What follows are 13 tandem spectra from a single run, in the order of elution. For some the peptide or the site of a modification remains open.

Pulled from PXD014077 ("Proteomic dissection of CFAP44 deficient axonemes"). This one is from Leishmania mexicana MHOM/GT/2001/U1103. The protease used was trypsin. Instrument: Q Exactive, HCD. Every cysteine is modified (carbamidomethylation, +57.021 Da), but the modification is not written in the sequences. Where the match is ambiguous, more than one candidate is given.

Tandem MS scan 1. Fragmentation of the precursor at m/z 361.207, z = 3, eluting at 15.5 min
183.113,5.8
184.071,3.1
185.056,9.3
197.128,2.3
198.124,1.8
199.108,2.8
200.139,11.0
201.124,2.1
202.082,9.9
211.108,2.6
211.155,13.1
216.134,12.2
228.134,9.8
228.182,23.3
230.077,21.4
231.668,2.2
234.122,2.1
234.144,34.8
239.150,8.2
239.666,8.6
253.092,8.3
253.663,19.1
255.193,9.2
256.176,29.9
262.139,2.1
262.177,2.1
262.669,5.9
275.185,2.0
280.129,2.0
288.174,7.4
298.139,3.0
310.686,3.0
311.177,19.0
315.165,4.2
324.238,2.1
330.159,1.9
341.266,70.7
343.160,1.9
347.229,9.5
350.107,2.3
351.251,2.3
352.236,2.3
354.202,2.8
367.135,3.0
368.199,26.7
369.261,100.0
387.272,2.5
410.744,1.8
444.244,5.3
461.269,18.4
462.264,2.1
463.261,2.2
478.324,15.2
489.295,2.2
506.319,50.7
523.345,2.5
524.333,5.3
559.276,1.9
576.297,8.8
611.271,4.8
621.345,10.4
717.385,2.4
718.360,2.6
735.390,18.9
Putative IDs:
* RVLHN[+0.9840]NLSK | near certain
Backbone bonds with an ion: 7 of 8
Residues the ladder does not order: S8-K9
Fragment ions: 369.261 (b3) | 341.266 (a3) | 506.319 (b4) | 234.144 (y2) | 256.176 (b2) | 368.199 (b6^2) | 228.182 (a2) | 230.077 (int N[+0.9840]N) | 253.663 (b4^2) | 311.177 (b5^2) | 735.390 (b6) | 461.269 (y4) | 478.324 (a4) | 216.134 (y2-18) | 200.139 (int NL-28) | 621.345 (b5) | 202.082 (int N[+0.9840]N-28) | 228.134 (int NL) | 347.229 (y3) | 576.297 (y5) | 253.092 (int HN[+0.9840]) | 239.150 (b2-17) | 183.113 (int LS-18) | 444.244 (y4-17) | 315.165 (int NLS) | 367.135 (int HN[+0.9840]N) | 718.360 (b6-17) | 717.385 (b6-18) | 352.236 (b3-17) | 351.251 (b3-18) | 463.261 (y8^2) | 489.295 (b4-17) | 201.124 (int LS) | 343.160 (int N[+0.9840]NL) | 559.276 (y5-17)

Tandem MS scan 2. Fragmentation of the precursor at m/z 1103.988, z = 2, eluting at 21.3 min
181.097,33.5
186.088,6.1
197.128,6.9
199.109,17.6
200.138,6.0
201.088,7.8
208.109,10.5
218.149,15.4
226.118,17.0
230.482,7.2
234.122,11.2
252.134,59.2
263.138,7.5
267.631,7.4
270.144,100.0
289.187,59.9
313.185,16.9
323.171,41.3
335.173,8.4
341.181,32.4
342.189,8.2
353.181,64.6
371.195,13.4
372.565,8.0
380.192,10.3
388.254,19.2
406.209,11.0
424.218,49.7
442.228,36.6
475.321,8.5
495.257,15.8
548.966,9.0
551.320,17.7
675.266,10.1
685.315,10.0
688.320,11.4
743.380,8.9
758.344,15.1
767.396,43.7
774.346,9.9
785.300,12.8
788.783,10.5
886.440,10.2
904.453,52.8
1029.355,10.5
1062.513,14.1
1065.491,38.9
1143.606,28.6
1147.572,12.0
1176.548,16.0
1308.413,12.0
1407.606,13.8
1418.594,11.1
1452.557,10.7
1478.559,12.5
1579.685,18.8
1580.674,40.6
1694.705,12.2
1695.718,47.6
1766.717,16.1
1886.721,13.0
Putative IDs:
* APTATAN[+0.9840]GDCANSAHSEYVAAK | very likely
Backbone bonds with an ion: 14 of 21
Residues the ladder does not order: A1-T3, D9-A11, S13-A14, S16-E17, A21-K22
Fragment ions: 270.144 (b3) | 289.187 (y3) | 252.134 (b3-18) | 904.453 (y8) | 424.218 (b5-18) | 767.396 (y7) | 323.171 (b4-18) | 442.228 (b5) | 181.097 (int PT-18) | 341.181 (b4) | 388.254 (y4) | 1579.685 (y15) | 551.320 (y5) | 199.109 (int PT) | 313.185 (a4) | 1176.548 (y11) | 495.257 (b6-18) | 218.149 (y2) | 1062.513 (y10) | 1694.705 (y16) | 886.440 (y8-18) | 685.315 (b8) | 263.138 (int YV) | 186.088 (int AN) | 200.138 (y2-18)

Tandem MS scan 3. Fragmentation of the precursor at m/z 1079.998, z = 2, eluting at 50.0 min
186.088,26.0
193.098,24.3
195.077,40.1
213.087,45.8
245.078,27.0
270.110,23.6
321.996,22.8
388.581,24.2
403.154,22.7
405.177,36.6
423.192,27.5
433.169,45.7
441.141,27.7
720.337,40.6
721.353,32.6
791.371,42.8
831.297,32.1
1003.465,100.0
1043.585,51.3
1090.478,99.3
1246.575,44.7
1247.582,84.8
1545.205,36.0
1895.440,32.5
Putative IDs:
* ETGYYNALGVSPDASEDEIK as its M+1 isotope | very likely
Backbone bonds with an ion: 5 of 19
Residues the ladder does not order: E1-L8, G9-V10, P12-D13, S15-K20
Fragment ions: 1003.465 (y9) | 1090.478 (y10) | 1247.582 (y12 iso1) | 213.087 (b2-18) | 433.169 (b4-18) | 1246.575 (y12) | 791.371 (y7) | 720.337 (y6) | 245.078 (int ED) | 186.088 (int NA) | 270.110 (b3-18)

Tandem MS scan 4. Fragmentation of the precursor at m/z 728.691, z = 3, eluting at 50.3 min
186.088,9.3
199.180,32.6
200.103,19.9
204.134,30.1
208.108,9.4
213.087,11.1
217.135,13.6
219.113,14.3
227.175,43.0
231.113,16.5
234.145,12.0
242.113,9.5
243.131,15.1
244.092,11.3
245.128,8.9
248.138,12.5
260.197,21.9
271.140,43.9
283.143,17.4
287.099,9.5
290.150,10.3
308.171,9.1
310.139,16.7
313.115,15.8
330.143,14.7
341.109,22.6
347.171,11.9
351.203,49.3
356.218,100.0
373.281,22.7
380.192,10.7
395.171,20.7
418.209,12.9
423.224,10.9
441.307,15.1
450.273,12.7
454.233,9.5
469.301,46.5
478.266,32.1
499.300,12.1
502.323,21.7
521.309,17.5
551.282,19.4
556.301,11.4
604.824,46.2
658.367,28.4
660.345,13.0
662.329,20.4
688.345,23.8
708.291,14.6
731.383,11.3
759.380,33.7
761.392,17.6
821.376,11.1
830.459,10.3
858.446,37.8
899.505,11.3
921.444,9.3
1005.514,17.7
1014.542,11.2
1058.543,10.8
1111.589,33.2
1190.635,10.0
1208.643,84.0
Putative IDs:
* AAQFANN[+0.9840]GAEPPDLQHAVFGK as its M+1 isotope | likely
* AAQFAN[+0.9840]NGAEPPDLQHAVFGK as its M+1 isotope | long shot
Fragment ions for the leading candidate: 1208.643 (y11) | 351.203 (y3) | 604.824 (y11^2) | 271.140 (b3) | 1111.589 (y10) | 204.134 (y2) | 658.367 (y6) | 688.345 (int PPDLQH) | 662.329 (int PDLQHA) | 551.282 (int PPDLQ) | 521.309 (y5) | 310.139 (int PPD) | 660.345 (y12-18^2) | 418.209 (b4) | 450.273 (y4) | 347.171 (int AQF) | 556.301 (y10^2) | 244.092 (int N[+0.9840]GA) | 899.505 (y8) | 1014.542 (y9) | 423.224 (int PPDL) | 1190.635 (y11-18) | 454.233 (int PDLQ) | 287.099 (int NN[+0.9840]G) | 308.171 (int HAV)

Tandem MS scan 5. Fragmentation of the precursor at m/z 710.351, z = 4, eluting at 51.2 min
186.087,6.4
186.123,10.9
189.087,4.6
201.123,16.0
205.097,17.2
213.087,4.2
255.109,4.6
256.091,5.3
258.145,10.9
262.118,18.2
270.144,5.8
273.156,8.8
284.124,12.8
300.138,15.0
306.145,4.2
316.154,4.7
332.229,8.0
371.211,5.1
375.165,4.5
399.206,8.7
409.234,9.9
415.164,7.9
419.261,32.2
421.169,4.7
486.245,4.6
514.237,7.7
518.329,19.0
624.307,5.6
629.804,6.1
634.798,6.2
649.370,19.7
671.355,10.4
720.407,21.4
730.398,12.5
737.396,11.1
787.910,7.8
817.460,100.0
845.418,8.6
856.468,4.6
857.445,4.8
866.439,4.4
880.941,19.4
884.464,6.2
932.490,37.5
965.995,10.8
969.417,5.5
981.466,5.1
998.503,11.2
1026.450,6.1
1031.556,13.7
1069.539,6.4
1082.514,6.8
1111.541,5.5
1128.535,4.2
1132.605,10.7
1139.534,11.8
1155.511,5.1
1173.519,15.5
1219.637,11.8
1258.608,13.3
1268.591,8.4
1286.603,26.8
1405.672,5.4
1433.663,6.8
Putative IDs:
* FGTDEPREPSGLFNASTVDPAMVSGKK as its M+1 isotope | very likely
Backbone bonds with an ion: 16 of 26
Residues the ladder does not order: F1-G2, E5-G11, N14-A15, G25-K27
Fragment ions: 817.460 (y8) | 932.490 (y9) | 419.261 (y4) | 1286.603 (b12) | 720.407 (y7) | 649.370 (y6) | 518.329 (y5) | 262.118 (int FN) | 205.097 (b2) | 201.123 (int TV) | 1173.519 (b11) | 300.138 (int PAM) | 1031.556 (y10) | 1258.608 (a12) | 284.124 (int DPA) | 1219.637 (y12) | 258.145 (int SGL) | 186.123 (int GK) | 1132.605 (y11) | 409.234 (y8^2) | 273.156 (y8^3) | 399.206 (int PAMV) | 1268.591 (b12-18) | 332.229 (y3) | 415.164 (int DPAM) | 1433.663 (b13) | 186.087 (int NA) | 634.798 (b12-18^2) | 624.307 (int PREPSG) | 1405.672 (a13) | 1155.511 (b11-18) | 421.169 (b4) | 189.087 (int ST) | 213.087 (int DP) | 306.145 (b3)

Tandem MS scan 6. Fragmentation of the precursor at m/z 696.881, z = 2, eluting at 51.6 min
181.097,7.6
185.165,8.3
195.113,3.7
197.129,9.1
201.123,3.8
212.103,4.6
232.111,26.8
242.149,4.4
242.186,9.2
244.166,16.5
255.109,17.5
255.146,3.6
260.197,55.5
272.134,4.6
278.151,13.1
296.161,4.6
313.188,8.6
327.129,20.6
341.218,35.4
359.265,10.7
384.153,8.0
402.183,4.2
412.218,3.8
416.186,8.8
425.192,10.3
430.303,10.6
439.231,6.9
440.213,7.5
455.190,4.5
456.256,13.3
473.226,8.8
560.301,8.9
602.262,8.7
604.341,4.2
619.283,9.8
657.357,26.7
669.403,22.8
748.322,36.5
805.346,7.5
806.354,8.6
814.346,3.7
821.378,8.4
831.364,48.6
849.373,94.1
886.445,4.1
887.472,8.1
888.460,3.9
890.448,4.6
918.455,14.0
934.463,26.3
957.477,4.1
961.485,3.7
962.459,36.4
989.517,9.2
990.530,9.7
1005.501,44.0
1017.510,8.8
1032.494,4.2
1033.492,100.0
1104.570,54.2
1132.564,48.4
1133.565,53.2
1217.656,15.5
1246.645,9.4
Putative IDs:
* DREAFETIAVLK as its M+1 isotope | near certain
Backbone bonds with an ion: 7 of 11
Residues the ladder does not order: D1-R2, E3-F5, L11-K12
Fragment ions: 1033.492 (b9) | 849.373 (b7) | 260.197 (y2) | 1104.570 (a10) | 1133.565 (b10 iso1) | 831.364 (b7-18) | 1132.564 (b10) | 1005.501 (a9) | 748.322 (b6) | 962.459 (b8) | 934.463 (a8) | 255.109 (b2-17) | 359.265 (y3) | 430.303 (y4) | 425.192 (b7^2) | 619.283 (b5) | 242.186 (y2-18) | 416.186 (b7-18^2) | 602.262 (b5-17) | 821.378 (a7) | 384.153 (b3-17) | 272.134 (b2) | 455.190 (b4-17)

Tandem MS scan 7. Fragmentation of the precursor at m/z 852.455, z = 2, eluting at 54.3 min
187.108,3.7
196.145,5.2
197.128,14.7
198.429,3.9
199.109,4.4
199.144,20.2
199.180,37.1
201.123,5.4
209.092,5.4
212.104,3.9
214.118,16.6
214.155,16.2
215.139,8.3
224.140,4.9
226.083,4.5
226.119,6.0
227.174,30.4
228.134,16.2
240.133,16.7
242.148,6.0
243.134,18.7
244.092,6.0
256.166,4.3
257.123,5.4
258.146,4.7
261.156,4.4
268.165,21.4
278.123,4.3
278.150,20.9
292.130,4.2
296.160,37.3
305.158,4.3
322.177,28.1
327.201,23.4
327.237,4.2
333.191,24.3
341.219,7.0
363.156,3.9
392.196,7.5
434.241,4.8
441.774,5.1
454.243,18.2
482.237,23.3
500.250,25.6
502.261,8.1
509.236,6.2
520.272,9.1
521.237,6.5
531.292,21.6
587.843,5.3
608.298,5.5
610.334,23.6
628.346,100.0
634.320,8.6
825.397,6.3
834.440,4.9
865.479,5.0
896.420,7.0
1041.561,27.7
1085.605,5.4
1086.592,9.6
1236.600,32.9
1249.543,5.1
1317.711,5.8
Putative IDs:
* VVQLEENAAILEMNK as its M+3 isotope | very likely
Backbone bonds with an ion: 7 of 14
Residues the ladder does not order: L4-E6, N7-I10, N14-K15
Fragment ions: 327.201 (b3) | 199.144 (b2) | 634.320 (y5) | 502.261 (y9^2) | 392.196 (y3) | 521.237 (y4) | 261.156 (y2)

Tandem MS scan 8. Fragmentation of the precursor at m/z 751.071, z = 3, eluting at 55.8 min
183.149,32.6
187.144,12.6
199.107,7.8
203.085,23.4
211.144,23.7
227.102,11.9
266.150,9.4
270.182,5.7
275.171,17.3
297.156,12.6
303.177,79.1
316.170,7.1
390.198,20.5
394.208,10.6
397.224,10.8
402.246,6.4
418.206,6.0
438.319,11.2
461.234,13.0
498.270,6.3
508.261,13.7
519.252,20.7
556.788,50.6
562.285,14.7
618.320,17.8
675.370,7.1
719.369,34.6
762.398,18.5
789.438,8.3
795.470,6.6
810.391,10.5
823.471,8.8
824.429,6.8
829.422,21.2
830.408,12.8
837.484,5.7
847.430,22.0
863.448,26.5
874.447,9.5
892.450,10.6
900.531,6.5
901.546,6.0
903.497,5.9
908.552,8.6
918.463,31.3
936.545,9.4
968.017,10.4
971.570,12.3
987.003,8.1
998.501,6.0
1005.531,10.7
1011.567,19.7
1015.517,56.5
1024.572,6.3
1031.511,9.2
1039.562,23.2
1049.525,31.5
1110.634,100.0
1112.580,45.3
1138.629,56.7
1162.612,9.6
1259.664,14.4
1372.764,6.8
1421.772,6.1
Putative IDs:
* MAIELDRPLVPPAQTVTDGAR as its M+1 isotope | near certain
Backbone bonds with an ion: 15 of 20
Residues the ladder does not order: M1-A2, L5-D6, P8-L9, G19-R21
Fragment ions: 1110.634 (a10) | 303.177 (y3) | 1138.629 (b10) | 1015.517 (y10) | 556.788 (y11^2) | 719.369 (y7) | 183.149 (int PL-28) | 918.463 (y9) | 211.144 (int PL) | 203.085 (b2) | 1039.562 (b9) | 847.430 (y8) | 829.422 (b7) | 519.252 (y5) | 1011.567 (a9) | 618.320 (y6) | 508.261 (y10^2) | 830.408 (y8-17) | 297.156 (int PAQ) | 394.208 (int PPAQ) | 968.017 (y18^2) | 266.150 (int PPA) | 789.438 (y15^2) | 316.170 (b3) | 1421.772 (y14) | 418.206 (y4) | 903.497 (y17^2)

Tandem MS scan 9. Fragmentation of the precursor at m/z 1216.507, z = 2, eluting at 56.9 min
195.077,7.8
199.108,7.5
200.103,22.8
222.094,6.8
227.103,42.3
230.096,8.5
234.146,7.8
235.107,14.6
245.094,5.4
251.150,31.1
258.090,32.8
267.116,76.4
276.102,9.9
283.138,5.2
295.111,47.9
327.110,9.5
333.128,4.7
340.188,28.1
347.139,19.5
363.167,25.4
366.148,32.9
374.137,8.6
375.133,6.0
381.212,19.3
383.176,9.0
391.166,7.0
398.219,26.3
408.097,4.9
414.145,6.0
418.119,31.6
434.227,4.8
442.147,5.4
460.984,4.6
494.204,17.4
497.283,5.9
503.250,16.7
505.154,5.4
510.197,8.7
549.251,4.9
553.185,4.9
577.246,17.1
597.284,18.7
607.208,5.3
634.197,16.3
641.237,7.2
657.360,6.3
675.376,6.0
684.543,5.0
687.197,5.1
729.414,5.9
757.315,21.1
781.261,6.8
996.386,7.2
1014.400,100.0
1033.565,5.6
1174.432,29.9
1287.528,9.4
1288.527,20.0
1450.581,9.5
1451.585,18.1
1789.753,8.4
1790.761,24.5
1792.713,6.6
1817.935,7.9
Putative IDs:
* MYAQM[+15.9949]PEIYLCPCCSEFSK as its M+2 isotope | near certain
Backbone bonds with an ion: 12 of 18
Residues the ladder does not order: M1-Y2, P6-I8, P12-C13, S15-E16, S18-K19
Fragment ions: 1014.400 (y8) | 267.116 (a2) | 295.111 (b2) | 227.103 (int PE) | 366.148 (b3) | 258.090 (int CP) | 418.119 (int CPC) | 1174.432 (y9) | 340.188 (int PEI) | 363.167 (int YAQ) | 1790.761 (y14 iso1) | 200.103 (int AQ) | 757.315 (y6) | 1288.527 (y10 iso1) | 347.139 (int AQM[+15.9949]) | 381.212 (y3) | 597.284 (y5) | 1451.585 (y11 iso1) | 494.204 (b4) | 577.246 (b5-64) | 503.250 (int PEIY) | 634.197 (int PCCSE) | 235.107 (int YA) | 276.102 (int QM[+15.9949]) | 1450.581 (y11) | 1287.528 (y10) | 510.197 (int YAQM[+15.9949]) | 374.137 (int M[+15.9949]PE) | 230.096 (int CP-28) | 1789.753 (y14) | 234.146 (y2) | 199.108 (int PE-28) | 641.237 (b5) | 996.386 (y8-18) | 781.261 (int PCCSEF) | 505.154 (int PCCS) | 245.094 (int M[+15.9949]P) | 408.097 (int CCS)

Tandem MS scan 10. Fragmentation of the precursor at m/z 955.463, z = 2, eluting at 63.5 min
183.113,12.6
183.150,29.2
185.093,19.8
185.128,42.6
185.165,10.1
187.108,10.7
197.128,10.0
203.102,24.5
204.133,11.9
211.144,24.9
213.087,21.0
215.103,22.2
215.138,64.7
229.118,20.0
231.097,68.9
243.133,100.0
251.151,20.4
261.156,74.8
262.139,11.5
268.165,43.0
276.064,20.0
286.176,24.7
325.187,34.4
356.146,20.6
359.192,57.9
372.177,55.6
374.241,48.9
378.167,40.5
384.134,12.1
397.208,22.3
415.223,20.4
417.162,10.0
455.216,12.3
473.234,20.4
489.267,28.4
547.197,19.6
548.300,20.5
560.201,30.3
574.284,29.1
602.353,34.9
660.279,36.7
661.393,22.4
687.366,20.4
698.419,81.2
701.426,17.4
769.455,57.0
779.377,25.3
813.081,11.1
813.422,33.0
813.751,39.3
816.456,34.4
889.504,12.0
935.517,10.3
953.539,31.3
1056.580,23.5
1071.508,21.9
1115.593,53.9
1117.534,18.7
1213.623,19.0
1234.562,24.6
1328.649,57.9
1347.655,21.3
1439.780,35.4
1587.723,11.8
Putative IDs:
* AITEFLYDMHITNPDK as its M+2 isotope | near certain
Backbone bonds with an ion: 8 of 15
Residues the ladder does not order: A1-I2, F5-H10, D15-K16
Fragment ions: 359.192 (y3) | 268.165 (b3-18) | 185.128 (b2) | 574.284 (y5) | 286.176 (b3) | 397.208 (b4-18) | 473.234 (y4) | 415.223 (b4) | 687.366 (y6) | 262.139 (y2)

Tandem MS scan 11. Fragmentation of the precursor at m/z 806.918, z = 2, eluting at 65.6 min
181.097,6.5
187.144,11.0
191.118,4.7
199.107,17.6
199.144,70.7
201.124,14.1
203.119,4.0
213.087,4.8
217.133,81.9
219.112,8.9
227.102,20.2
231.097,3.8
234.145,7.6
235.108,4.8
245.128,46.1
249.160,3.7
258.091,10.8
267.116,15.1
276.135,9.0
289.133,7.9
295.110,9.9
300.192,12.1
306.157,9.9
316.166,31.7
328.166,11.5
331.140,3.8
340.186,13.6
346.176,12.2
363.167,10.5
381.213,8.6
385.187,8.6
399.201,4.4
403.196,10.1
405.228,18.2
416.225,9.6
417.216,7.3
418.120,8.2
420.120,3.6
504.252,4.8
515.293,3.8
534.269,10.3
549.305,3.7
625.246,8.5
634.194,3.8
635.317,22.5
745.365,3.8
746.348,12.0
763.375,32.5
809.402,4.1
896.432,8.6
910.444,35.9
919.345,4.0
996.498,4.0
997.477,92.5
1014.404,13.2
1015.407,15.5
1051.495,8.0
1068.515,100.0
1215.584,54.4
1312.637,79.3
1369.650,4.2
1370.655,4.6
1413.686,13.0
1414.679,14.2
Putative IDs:
* VVTPFASFQTEVMR as its M+1 isotope | near certain
Backbone bonds with an ion: 11 of 13
Residues the ladder does not order: M13-R14
Fragment ions: 1068.515 (y9) | 997.477 (y8) | 217.133 (int PF-28) | 1312.637 (y11) | 199.144 (b2) | 1215.584 (y10) | 245.128 (int PF) | 910.444 (y7) | 763.375 (y6) | 316.166 (int PFA) | 635.317 (y5) | 405.228 (y3) | 199.107 (int TP) | 1414.679 (y12 iso1) | 201.124 (int VT) | 1413.686 (y12) | 346.176 (int TPF) | 300.192 (b3) | 746.348 (y6-17) | 328.166 (int TPF-18) | 363.167 (int SFQ) | 534.269 (y4) | 403.196 (int PFAS) | 306.157 (y2) | 276.135 (int FQ) | 219.112 (int FA) | 1051.495 (y9-17) | 289.133 (y2-17) | 417.216 (int TPFA) | 181.097 (int TP-18) | 235.108 (int SF) | 213.087 (int TE-18) | 191.118 (int FA-28) | 231.097 (int TE) | 745.365 (y6-18)

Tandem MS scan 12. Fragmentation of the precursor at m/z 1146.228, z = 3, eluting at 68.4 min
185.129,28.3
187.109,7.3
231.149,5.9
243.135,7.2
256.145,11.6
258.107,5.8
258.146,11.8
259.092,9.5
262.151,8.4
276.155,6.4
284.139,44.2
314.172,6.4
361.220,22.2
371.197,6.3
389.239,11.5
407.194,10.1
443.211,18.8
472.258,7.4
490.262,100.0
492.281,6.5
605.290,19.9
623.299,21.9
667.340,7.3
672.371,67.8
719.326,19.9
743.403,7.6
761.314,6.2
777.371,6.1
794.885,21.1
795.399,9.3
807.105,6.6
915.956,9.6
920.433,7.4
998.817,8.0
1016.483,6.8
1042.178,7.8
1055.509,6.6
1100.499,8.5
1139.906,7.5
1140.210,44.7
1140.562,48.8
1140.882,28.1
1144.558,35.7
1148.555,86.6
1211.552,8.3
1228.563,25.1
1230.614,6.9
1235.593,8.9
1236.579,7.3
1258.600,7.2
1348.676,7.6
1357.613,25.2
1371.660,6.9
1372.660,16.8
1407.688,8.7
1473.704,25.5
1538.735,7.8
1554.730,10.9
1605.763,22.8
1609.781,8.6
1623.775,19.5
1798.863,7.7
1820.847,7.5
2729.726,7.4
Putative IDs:
* AIEEYASRLDSLGAELETIEQQNRNDEVSR as its M+1 isotope | near certain
Backbone bonds with an ion: 15 of 29
Residues the ladder does not order: A1-I2, Y5-R8, L9-D10, G13-E15, L16-E17, T18-E20, Q21-R24, S29-R30
Fragment ions: 490.262 (y4) | 1148.555 (b10) | 1140.210 (precursor-17^3) | 1144.558 (y20^2) | 185.129 (b2) | 1473.704 (b26^2) | 1357.613 (y11-17) | 1228.563 (y10-17) | 1605.763 (b15) | 361.220 (y3) | 623.299 (y10^2) | 794.885 (y13^2) | 719.326 (y6) | 605.290 (y5) | 443.211 (b4) | 258.146 (int SLG) | 915.956 (y15^2) | 259.092 (int EE) | 1235.593 (b11) | 1407.688 (b25-17^2) | 1100.499 (y9-17) | 262.151 (y2) | 1348.676 (b12) | 1139.906 (precursor-18^3) | 920.433 (b8) | 472.258 (y4-18) | 187.109 (int VS) | 243.135 (int IE) | 1258.600 (y22^2) | 1371.660 (y24-17^2) | 314.172 (b3) | 258.107 (int EQ)

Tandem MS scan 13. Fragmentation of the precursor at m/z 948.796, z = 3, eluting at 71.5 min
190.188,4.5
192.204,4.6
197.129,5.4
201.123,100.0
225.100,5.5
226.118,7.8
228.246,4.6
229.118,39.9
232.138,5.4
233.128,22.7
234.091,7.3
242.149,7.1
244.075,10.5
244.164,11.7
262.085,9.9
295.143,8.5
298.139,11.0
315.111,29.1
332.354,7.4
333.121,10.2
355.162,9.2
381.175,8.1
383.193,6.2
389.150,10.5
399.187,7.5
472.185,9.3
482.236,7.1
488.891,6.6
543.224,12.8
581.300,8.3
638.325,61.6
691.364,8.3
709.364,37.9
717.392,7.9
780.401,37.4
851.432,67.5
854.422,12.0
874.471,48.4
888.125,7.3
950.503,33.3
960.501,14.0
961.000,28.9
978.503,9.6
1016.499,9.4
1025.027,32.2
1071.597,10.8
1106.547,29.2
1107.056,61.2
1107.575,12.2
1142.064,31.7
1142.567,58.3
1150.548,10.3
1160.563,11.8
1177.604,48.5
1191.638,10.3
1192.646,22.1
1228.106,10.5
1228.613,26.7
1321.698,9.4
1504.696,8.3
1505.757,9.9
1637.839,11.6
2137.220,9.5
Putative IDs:
* DICTAAYEGDTARVEQLVAAAGVYSGR as its M+1 isotope | near certain
Backbone bonds with an ion: 17 of 26
Residues the ladder does not order: D1-I2, G9-D10, T11-E15, Q16-L17, Y24-S25, G26-R27
Fragment ions: 201.123 (a2) | 851.432 (y9) | 638.325 (y6) | 1107.056 (y21^2 iso1) | 1142.567 (y22^2 iso1) | 1177.604 (y23^2) | 874.471 (y17^2) | 229.118 (b2) | 709.364 (y7) | 780.401 (y8) | 950.503 (y10) | 1025.027 (y20^2) | 1142.064 (y22^2) | 1106.547 (y21^2) | 315.111 (int CTA-18) | 961.000 (y19^2 iso1) | 1228.613 (y24^2 iso1) | 1192.646 (y12 iso1) | 960.501 (y19^2) | 543.224 (b5-18) | 389.150 (b3) | 1228.106 (y24^2) | 244.075 (int CT-18) | 1191.638 (y12) | 333.121 (int CTA) | 262.085 (int CT) | 1016.499 (y20-17^2) | 472.185 (b4-18) | 581.300 (y5) | 691.364 (y7-18) | 234.091 (int CT-28) | 242.149 (int QL) | 482.236 (y4) | 232.138 (y2)